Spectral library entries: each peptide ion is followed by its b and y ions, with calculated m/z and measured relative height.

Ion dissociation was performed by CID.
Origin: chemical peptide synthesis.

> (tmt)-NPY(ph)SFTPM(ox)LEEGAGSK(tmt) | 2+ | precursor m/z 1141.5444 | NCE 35
344.213 50 b1
376.276 13 y1
441.266 1 b2
463.308 5 y2
520.329 14 y3
591.366 4 y4
632.326 2 y10(2+)
648.388 36 y5
684.296 7 b3
756.384 8 y12(2+)
771.328 6 b4
777.430 29 y6
799.900 1 y13(2+)
906.473 16 y7
918.396 18 b5
921.415 10 y14(2+)
969.942 20 y15(2+)
1019.444 42 b6
1116.496 4 b7
1166.592 2 y9
1263.645 100 y10
1364.693 18 y11
1376.616 9 b9
1505.658 15 b10
1511.761 6 y12
1598.793 12 y13
1634.701 22 b11
1691.723 3 b12
1762.760 10 b13
1819.781 3 b14
1841.823 8 y14
1906.813 2 b15
1938.876 60 y15

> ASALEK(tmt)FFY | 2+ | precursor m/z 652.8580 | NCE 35
230.114 10 b3
329.150 11 y2
343.198 4 b4
415.253 2 b6(2+)
472.240 9 b5
476.218 6 y3
481.763 1 y5(2+)
488.787 12 b7(2+)
538.305 4 y6(2+)
562.321 100 b8(2+)
573.823 2 y7(2+)
617.339 4 y8(2+)
829.498 12 b6
833.476 7 y4
962.518 6 y5
976.567 18 b7
1075.603 2 y6
1146.640 1 y7

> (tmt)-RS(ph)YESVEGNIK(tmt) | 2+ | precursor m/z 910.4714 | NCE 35
376.276 44 y1
386.271 20 b1
395.237 3 y5(2+)
444.771 2 y6(2+)
488.287 2 y7(2+)
489.360 21 y2
516.242 2 b6(2+)
553.270 2 b2
580.763 2 b7(2+)
603.403 6 y3
609.274 3 b8(2+)
634.340 7 y9(2+)
660.424 88 y4
666.295 7 b9(2+)
716.333 5 b3
717.839 10 y10(2+)
722.837 100 b10(2+)
789.467 30 y5
845.376 36 b4
888.535 42 y6
932.408 3 b5
975.567 46 y7
1031.476 5 b6
1104.610 10 y8
1160.519 49 b7
1217.540 3 b8
1267.673 17 y9
1331.583 9 b9
1434.672 9 y10
1444.667 17 b10

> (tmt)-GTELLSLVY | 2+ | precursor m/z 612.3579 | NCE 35
281.150 22 y2
481.266 11 y4
594.350 11 y5
743.450 11 b5
830.482 11 b6
943.566 100 b7

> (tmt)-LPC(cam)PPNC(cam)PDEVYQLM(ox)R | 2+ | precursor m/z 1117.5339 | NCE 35
343.254 31 b1
600.338 31 b3
817.869 100 y13(2+)
946.410 38 y15(2+)
954.471 31 y7
1068.517 15 b7
1069.498 15 y8
1165.570 8 b8
1166.551 15 y9
1280.596 38 b9
1634.730 15 y13
1891.814 31 y15

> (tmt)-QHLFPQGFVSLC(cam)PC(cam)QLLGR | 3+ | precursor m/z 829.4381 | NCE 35
232.140 1 y2
248.147 1 b2(2+)
304.690 1 b3(2+)
345.224 8 y3
358.229 3 b1
378.224 4 b4(2+)
422.229 4 y7(2+)
426.750 2 b5(2+)
458.309 7 y4
490.779 9 b6(2+)
495.288 7 b2
502.244 15 y8(2+)
519.290 16 b7(2+)
558.786 2 y9(2+)
586.367 5 y5
592.824 62 b8(2+)
602.302 4 y10(2+)
608.372 16 b3
642.359 86 b9(2+)
651.836 2 y11(2+)
685.875 22 b10(2+)
725.371 4 y12(2+)
742.417 23 b11(2+)
746.398 8 y6
755.440 89 b4
817.911 6 y14(2+)
843.451 100 y7
852.493 2 b5
866.437 69 y15(2+)
870.958 3 b13(2+)
939.971 9 y16(2+)
950.974 3 b14(2+)
980.552 9 b6
996.513 3 y17(2+)
1003.481 76 y8
1015.003 7 b15(2+)
1037.573 4 b7
1065.043 2 y18(2+)
1071.545 19 b16(2+)
1116.565 20 y9
1128.087 19 b17(2+)
1156.598 11 b18(2+)
1184.641 7 b8
1203.597 46 y10
1283.710 9 b9
1302.666 12 y11
1370.742 1 b10
1449.734 2 y12
1483.826 5 b11
1506.756 3 y13
1643.857 1 b12

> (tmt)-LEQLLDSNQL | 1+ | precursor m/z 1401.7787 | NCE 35
472.297 9 b2
600.355 18 b3
713.440 26 b4
826.524 28 b5
941.551 100 b6
1028.583 19 b7
1142.625 25 b8
1270.684 44 b9

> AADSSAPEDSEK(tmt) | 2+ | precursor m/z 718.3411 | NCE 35
345.140 1 b4
376.276 6 y1
432.173 3 b5
467.240 11 y6(2+)
503.210 29 b6
505.318 3 y2
589.791 3 y9(2+)
592.350 5 y3
600.262 2 b7
647.304 5 y10(2+)
682.823 3 y11(2+)
707.377 4 y4
836.420 2 y5
844.332 2 b9
933.473 100 y6
1004.510 9 y7
1060.406 4 b11
1091.542 4 y8

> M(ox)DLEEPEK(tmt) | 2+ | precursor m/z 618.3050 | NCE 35
263.070 7 b2
376.276 22 y1
487.274 6 y6(2+)
505.318 20 y2
602.371 100 y3
634.239 35 b5
731.414 32 y4
860.456 24 y5
973.540 4 y6

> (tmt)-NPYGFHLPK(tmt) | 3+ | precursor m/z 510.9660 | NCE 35
237.168 2 y2(2+)
293.710 1 y3(2+)
344.213 1 b1
362.239 4 y4(2+)
376.276 6 y1
464.284 1 y6(2+)
473.328 100 y2
529.785 50 b7(2+)
586.413 15 y3
594.342 1 y8(2+)
604.329 1 b3
661.351 5 b4
808.419 35 b5
945.478 3 b6

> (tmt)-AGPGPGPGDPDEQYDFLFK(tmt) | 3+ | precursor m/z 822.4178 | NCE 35
301.207 8 b1
358.229 4 b2
376.276 47 y1
455.282 1 b3
512.303 11 b4
523.344 100 y2
531.297 4 y6(2+)
595.326 4 y7(2+)
609.356 2 b5
636.428 31 y3
659.848 4 y8(2+)
666.377 15 b6
717.361 4 y9(2+)
763.430 4 b7
765.888 15 y10(2+)
783.497 14 y4
851.912 1 y12(2+)
898.524 16 y5
900.438 11 y13(2+)
928.949 3 y14(2+)
935.478 39 b9
977.475 2 y15(2+)
1005.986 3 y16(2+)
1032.531 3 b10
1054.512 3 y17(2+)
1061.587 7 y6
1083.023 3 y18(2+)
1147.558 6 b11
1189.646 3 y7
1276.601 4 b12
1318.688 2 y8
1404.659 4 b13
1530.768 2 y10
1567.723 1 b14